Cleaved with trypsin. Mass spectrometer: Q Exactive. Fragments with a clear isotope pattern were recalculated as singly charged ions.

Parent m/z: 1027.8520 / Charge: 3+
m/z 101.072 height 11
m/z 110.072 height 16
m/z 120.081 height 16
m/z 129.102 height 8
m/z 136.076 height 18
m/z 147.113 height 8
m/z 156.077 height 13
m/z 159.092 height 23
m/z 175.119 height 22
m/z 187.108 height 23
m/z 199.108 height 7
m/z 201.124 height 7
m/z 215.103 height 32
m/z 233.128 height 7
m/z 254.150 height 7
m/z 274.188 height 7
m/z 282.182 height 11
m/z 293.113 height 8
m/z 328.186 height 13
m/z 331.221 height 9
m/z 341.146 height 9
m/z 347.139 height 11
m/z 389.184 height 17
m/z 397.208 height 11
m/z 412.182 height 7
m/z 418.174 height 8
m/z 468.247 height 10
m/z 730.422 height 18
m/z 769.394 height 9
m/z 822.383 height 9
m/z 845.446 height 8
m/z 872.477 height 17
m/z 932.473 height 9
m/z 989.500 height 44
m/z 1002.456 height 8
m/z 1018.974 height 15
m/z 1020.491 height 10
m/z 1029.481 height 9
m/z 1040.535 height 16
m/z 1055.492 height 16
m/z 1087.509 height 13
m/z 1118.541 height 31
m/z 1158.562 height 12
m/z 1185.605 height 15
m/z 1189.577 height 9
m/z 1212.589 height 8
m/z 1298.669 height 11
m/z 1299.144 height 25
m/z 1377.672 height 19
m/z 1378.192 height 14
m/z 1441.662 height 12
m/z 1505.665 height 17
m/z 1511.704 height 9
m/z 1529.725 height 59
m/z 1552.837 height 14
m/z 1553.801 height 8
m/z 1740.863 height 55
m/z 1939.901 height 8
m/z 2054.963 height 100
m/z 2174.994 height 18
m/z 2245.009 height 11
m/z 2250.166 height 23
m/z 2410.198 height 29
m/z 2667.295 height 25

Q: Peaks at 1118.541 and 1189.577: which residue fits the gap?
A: The gap equals 71.036 and corresponds to alanine (A), which has a residue mass of 71.037.

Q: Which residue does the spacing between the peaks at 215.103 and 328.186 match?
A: With a residue mass of 113.084, leucine or isoleucine (L/I) matches the gap of 113.083.

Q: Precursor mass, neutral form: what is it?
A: Multiplying (m/z − 1.00728) by 3 gives a neutral mass of 3080.534 Da.

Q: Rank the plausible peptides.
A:
1. DVLSAWC(+57.02)GIRPLALPENAEGSDTQNIVR [99%]

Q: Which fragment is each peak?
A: 175.119 y(1); 274.188 y(2); 730.422 y(6); 845.446 y(7); 932.473 y(8); 989.500 y(9); 1118.541 y(10); 1189.577 y(11); 1529.725 y(14); 1040.535 y(19) 2+; 2250.166 y(21); 2410.198 y(22); 1298.669 y(23) 2+; 2667.295 y(24); 1377.672 y(25) 2+; 215.103 b(2); 328.186 b(3); 1002.456 b(9); 1158.562 b(10); 1552.837 b(14); 1511.704 y(14)-H2O; 397.208 b(4)-H2O; 468.247 b(5)-H2O; 187.108 a(2); 201.124 LS internal; 282.182 PLA internal; 341.146 PEN internal; 412.182 PENA internal; 101.072 imm(Q); 159.092 imm(W)